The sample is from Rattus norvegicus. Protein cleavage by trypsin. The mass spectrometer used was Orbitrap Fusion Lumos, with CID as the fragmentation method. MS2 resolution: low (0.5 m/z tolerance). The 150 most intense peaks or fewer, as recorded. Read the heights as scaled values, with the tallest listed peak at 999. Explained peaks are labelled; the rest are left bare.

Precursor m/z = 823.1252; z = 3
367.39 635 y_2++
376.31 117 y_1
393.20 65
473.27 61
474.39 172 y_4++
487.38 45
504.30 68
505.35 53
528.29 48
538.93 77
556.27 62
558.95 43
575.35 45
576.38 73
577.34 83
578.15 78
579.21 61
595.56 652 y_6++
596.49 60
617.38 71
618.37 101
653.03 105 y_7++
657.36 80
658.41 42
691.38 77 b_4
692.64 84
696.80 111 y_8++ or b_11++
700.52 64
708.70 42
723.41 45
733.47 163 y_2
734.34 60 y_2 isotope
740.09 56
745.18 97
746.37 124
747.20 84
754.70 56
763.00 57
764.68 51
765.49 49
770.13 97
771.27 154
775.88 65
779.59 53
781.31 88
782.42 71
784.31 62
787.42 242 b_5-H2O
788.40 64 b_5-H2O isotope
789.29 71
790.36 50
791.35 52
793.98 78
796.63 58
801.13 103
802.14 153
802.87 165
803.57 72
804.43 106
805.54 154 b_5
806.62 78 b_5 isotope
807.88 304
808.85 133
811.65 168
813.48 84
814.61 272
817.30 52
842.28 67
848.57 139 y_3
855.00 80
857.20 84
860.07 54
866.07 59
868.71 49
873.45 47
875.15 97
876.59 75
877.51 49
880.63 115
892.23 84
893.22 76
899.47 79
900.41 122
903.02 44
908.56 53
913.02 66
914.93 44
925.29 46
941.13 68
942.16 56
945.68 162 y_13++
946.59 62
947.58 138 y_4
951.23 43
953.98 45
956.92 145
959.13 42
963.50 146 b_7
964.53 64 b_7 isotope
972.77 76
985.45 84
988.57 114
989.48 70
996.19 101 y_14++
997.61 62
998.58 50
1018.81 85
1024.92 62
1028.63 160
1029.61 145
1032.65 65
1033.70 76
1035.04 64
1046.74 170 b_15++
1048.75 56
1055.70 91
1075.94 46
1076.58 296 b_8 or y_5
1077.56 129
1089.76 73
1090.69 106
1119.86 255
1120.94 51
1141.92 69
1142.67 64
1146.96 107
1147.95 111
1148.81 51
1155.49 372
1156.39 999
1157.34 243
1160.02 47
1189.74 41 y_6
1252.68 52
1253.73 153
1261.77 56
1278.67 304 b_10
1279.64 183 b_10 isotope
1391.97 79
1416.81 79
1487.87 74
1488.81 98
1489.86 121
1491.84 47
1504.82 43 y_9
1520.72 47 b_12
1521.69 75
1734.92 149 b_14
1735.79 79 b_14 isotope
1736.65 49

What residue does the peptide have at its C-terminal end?
K, that is, lysine.

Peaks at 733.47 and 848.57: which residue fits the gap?
The difference is 115.10, which corresponds to aspartate (D), residue mass 115.03.

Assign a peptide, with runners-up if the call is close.
1. [TMT6plex]-SC[Carbamidomethyl]TLNSAISDIEVDK[TMT6plex]K[TMT6plex] (99%)

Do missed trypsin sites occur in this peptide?
Missed sites: 1, after K15.